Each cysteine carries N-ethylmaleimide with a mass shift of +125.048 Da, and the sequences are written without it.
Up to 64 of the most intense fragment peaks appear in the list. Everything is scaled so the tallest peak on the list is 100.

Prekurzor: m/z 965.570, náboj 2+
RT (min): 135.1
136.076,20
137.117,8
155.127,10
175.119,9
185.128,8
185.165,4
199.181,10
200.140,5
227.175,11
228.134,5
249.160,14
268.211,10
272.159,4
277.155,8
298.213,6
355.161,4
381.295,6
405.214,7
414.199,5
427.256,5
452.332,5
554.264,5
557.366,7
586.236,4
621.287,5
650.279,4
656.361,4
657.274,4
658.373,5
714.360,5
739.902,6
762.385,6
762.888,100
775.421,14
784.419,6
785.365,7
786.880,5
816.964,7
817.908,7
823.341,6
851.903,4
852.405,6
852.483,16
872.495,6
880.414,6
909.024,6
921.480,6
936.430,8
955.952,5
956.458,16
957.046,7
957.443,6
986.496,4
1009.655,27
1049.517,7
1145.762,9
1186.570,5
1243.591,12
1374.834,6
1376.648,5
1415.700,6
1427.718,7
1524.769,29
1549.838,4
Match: ILAEENDK[Label:13C(6)15N(2)]PAILYALLK[Label:13C(6)15N(2)] (secure)
Modified residues: a heavy SILAC label on K8 and a heavy SILAC label on K17; Monoisotopic mass: 1929.1158 Da; Share of listed intensity explained: 36%; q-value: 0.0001; Observed mass: 1929.125 Da
Ions assigned: 136.076 is imm Y, 137.117 is y1-H2O, 155.127 is y1, 199.181 is a2, 227.175 is b2, 268.211 is y2, 298.213 is b3, 381.295 is y3, 427.256 is b4, 452.332 is y4, 658.373 is b12 2+, 739.902 is b13 2+, 775.421 is b14 2+, 785.365 is b7, 816.964 is y14 2+, 852.483 is y15 2+, 909.024 is y16 2+, 921.480 is b8, 957.046 is prec-NH3 2+, 1009.655 is y9, 1145.762 is y10, 1374.834 is y12, 1549.838 is b14

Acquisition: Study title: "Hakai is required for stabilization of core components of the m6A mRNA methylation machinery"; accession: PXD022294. The specimen is from Drosophila melanogaster. The sample: strain: S2R+; material: cells; silac mix: Hakai knockdown (heavy) vs lacZ control knockdown (light), forward. The sample was digested using trypsin. Acquisition details: instrument Q Exactive Plus, fragmentation HCD.